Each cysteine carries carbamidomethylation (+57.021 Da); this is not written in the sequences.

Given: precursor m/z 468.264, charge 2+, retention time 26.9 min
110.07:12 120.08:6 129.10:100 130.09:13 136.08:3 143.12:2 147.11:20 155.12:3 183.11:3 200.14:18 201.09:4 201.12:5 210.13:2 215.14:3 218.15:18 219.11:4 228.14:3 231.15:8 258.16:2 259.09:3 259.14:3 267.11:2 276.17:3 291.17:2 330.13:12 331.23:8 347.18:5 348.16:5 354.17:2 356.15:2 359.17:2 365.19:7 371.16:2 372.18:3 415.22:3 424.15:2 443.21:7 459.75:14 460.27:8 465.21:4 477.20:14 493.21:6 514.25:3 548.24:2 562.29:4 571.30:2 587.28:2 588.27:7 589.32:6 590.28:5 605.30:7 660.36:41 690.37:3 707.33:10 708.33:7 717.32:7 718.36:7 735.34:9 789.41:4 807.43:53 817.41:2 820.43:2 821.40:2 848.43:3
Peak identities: 147.11 (y1), 218.15 (y2), 331.23 (y3), 589.32 (y5), 660.36 (y6), 807.43 (y7), 276.17 (b2), 605.30 (b5), 789.41 (b7), 129.10 (y1-H2O), 130.09 (y1-NH3), 200.14 (y2-H2O), 201.12 (y2-NH3), 258.16 (b2-H2O), 259.14 (b2-NH3), 587.28 (b5-H2O), 588.27 (b5-NH3), 459.75 (precursor-NH3²⁺), 201.09 (internal AE), 219.11 (internal FA), 259.09 (internal EE), 330.13 (internal AEE), 348.16 (internal FAE), 372.18 (internal EEI), 443.21 (internal AEEI), 477.20 (internal FAEE), 120.08 (imm F)
ID: KFAEEIAK [very strong]
Modifications: none
Elemental formula: C43H70N10O13
From protein: Carboxylic ester hydrolase (cel.2, A0AB12XWH9)
Position in protein: 253-260
Observed mass: 934.513 Da

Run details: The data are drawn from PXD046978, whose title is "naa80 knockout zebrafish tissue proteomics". The sample derives from Danio rerio. Recorded for this sample: material: gut; genotype: wild type. The enzyme used for digestion was trypsin. The peptide ions were fragmented by HCD; the mass spectrometer was Orbitrap Exploris 480.